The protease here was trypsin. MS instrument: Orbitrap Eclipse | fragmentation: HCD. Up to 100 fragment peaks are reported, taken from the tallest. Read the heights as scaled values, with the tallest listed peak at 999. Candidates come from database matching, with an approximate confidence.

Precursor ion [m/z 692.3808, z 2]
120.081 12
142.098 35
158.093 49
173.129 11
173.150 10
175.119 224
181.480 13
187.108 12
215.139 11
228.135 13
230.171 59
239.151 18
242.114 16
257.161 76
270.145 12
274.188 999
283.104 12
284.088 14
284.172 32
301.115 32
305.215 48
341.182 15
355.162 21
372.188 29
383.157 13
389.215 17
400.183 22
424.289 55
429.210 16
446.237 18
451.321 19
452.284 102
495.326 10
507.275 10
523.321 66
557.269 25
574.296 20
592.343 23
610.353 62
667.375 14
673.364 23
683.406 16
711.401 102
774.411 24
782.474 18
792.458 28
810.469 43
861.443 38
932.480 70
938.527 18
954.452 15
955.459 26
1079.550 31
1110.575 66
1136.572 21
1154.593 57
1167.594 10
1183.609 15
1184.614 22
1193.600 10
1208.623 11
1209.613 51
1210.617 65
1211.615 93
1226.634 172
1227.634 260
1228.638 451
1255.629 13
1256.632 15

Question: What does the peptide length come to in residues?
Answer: A total of 10 residues.

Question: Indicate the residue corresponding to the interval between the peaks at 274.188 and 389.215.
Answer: The peaks are 115.027 apart, matching aspartate (D) with residue mass 115.027.

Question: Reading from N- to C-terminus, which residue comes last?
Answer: Arginine (R)

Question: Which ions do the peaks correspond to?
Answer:
175.119: y1
274.188: y2
389.215: y3
446.237: y4
574.296: y5
673.364: y6
774.411: y7
861.443: y8
932.480: y9
452.284: b1
523.321: b2
610.353: b3
711.401: b4
810.469: b5
938.527: b6
1110.575: b8
158.093: y1-NH3
257.161: y2-NH3
372.188: y3-NH3
429.210: y4-NH3
557.269: y5-NH3
592.343: b3-H2O
792.458: b5-H2O
424.289: a1
495.326: a2
683.406: a4
782.474: a5
228.135: int VQ
301.115: int QGD
400.183: int VQGD
120.081: F immonium
305.215: tag ion

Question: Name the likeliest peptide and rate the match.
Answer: [TMTpro]-FASTVQGDVR
Posterior probability: 99%

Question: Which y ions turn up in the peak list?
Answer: y1, y2, y3, y4, y5, y6, y7, y8 and y9.